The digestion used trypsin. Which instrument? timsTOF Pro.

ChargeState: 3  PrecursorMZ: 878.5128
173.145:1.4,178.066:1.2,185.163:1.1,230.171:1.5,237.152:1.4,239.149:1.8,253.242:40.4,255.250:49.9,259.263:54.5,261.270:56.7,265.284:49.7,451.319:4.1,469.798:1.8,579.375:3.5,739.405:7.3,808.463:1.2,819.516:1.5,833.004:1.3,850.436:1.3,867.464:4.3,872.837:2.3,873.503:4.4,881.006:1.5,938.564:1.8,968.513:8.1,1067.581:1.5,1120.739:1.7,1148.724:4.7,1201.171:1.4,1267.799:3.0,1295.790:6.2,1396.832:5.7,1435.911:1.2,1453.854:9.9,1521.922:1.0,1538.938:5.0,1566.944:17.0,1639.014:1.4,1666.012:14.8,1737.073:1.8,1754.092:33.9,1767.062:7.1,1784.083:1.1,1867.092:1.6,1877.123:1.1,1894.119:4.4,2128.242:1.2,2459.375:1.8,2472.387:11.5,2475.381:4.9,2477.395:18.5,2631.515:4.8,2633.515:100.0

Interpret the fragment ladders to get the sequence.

The precursor m/z of 878.5128 at charge 3+ translates to a neutral mass of 2632.517 Da.

y ladder (C-terminus first), start = water + proton (19.018):
y1 451.319: +432.301 = K(+304.21)
y2 579.375: +128.056 = Q
y3 739.405: +160.030 = C(+57.02)
y4 867.464: +128.059 = Q
y5 968.513: +101.049 = T
y6 1067.581: +99.068 = V
y(n) 2128.242: +1060.661 = an unread stretch
Gap between the last y ion and the whole peptide (MH+): 505.28 = maybe N + S, after taking off the terminal +304.21; order not shown

In the b series, reading runs from the N-terminus and begins at a proton (1.007):
b(n) 1148.724: +1147.717 = an unread stretch
b(n) 1295.790: +147.066 = F
b(n) 1396.832: +101.042 = T
b(n) 1453.854: +57.022 = G
b(n) 1566.944: +113.090 = L/I
b(n) 1666.012: +99.068 = V
b(n) 1767.062: +101.050 = T

b 1148.724 plus y 2128.242 differs from the neutral mass plus two protons by 642.43 = an unread stretch

So far the sequence reads <gap 505.28><gap 642.43>FTGLVTQC[Carbamidomethyl]QK[TMTpro], with masses in place of the unread parts. Leu and Ile weigh the same, so both are written L.

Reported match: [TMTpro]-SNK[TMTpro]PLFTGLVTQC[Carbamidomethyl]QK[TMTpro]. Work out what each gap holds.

- [TMTpro]-SN: calculated 505.282, observed 505.28
- K[TMTpro]PL: calculated 642.439, observed 642.43
The whole peptide comes to 2632.519 Da, against 2632.517 measured.

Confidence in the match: 0.99
Identified fragments: 451.319 -> y1 | 469.798 -> b3^2 | 579.375 -> y2 | 739.405 -> y3 | 850.436 -> y4-NH3 | 867.464 -> y4 | 872.837 -> parent-NH3^3 | 968.513 -> y5 | 1067.581 -> y6 | 1148.724 -> b5 | 1267.799 -> a6 | 1295.790 -> b6 | 1396.832 -> b7 | 1453.854 -> b8 | 1566.944 -> b9 | 1666.012 -> b10 | 1767.062 -> b11 | 1877.123 -> b12-H2O | 2128.242 -> y13 | 2633.515 -> parent